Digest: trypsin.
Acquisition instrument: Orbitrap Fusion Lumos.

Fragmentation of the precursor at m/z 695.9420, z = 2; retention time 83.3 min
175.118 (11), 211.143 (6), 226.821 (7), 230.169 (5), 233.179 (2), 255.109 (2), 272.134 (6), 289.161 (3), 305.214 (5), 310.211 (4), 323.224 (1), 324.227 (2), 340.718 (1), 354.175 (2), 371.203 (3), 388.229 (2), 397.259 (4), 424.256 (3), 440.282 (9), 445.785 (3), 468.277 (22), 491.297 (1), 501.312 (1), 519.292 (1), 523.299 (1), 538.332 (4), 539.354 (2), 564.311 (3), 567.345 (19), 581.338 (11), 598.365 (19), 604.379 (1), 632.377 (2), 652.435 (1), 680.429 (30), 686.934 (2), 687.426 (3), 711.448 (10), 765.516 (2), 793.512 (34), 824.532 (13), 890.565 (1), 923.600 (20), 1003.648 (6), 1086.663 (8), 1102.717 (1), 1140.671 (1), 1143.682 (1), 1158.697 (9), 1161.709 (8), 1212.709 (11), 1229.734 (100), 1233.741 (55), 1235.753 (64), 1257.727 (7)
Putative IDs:
1. (+304.21)-YVILPLVNR	0.99
Formula: C60[13C]7H112N14[15N]2O15
Theoretical neutral mass: 1389.8669 Da
Precursor error: +1.9 ppm
Bond coverage: 8 of 8
Observed mass: 1389.869 Da
Residues the ladder does not order: none
Fragment annotation: 175.118 is y1 | 289.161 is y2 | 388.229 is y3 | 501.312 is y4 | 598.365 is y5 | 711.448 is y6 | 824.532 is y7 | 923.600 is y8 | 468.277 is b1 | 567.345 is b2 | 680.429 is b3 | 793.512 is b4 | 890.565 is b5 | 1003.648 is b6 | 1102.717 is b7 | 272.134 is y2-NH3 | 371.203 is y3-NH3 | 581.338 is y5-NH3 | 440.282 is a1 | 539.354 is a2 | 652.435 is a3 | 765.516 is a4 | 686.934 is parent-H2O^2+ | 687.426 is parent-NH3^2+ | 211.143 is int(LP) | 310.211 is int(PLV) | 324.227 is int(ILP) | 424.256 is int(PLVN) | 305.214 is cleaved tag